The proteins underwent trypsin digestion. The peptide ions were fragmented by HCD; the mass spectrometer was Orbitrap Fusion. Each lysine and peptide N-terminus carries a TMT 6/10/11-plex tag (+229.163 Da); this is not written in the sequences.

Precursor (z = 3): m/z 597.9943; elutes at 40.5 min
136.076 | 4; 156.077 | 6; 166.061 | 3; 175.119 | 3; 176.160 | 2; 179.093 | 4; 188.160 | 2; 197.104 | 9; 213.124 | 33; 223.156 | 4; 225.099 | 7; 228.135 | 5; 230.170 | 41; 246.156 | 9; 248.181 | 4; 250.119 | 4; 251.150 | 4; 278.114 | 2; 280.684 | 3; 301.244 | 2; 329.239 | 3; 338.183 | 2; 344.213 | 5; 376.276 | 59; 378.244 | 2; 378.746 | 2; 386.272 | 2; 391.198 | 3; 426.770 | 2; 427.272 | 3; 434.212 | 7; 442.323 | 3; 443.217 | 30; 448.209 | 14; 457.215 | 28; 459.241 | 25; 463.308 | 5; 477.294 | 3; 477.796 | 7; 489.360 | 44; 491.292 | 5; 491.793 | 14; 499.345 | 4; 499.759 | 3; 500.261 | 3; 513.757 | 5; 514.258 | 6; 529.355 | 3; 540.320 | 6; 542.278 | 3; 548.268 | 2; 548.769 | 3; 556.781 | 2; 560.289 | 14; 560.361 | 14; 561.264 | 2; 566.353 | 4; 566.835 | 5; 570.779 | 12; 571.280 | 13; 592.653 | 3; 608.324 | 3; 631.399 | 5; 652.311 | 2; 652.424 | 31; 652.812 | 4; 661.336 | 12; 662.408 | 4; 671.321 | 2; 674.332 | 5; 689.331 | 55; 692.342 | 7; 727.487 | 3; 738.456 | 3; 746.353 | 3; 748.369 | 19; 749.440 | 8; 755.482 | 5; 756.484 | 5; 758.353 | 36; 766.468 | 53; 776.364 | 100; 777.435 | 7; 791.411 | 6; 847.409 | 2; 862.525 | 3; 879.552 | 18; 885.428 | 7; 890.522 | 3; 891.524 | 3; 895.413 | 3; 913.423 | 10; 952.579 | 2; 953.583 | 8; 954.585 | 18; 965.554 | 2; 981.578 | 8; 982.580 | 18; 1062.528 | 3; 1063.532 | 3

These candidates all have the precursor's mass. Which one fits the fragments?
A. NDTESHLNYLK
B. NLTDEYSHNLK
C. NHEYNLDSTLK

Option A, NDTESHLNYLK. b and y ions matched to peaks: 15 for A, 4 for B and 4 for C.

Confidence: 99%
Fragment annotation:
Y immonium: 136.076
internal SH-CO: 197.104
internal HL-CO: 223.156
internal SH: 225.099
internal LN: 228.135
intact tag: 230.170
internal NY-CO: 250.119
internal HL: 251.150
internal NY: 278.114
internal SHL: 338.183
b1: 344.213
y1: 376.276
internal LNY: 391.198
b6-H2O^2: 448.209
b6^2: 457.215
b2: 459.241
y2: 489.360
b7^2: 513.757
b7^2+i: 514.258
b3-H2O: 542.278
b3: 560.289
b8^2: 570.779
b8^2+i: 571.280
b9^2: 652.311
y3: 652.424
a4: 661.336
b4-H2O: 671.321
b4: 689.331
a5: 748.369
y4-NH3: 749.440
b5-H2O: 758.353
y4: 766.468
b5: 776.364
y5-NH3: 862.525
y5: 879.552
a6: 885.428
b6-H2O: 895.413
b6: 913.423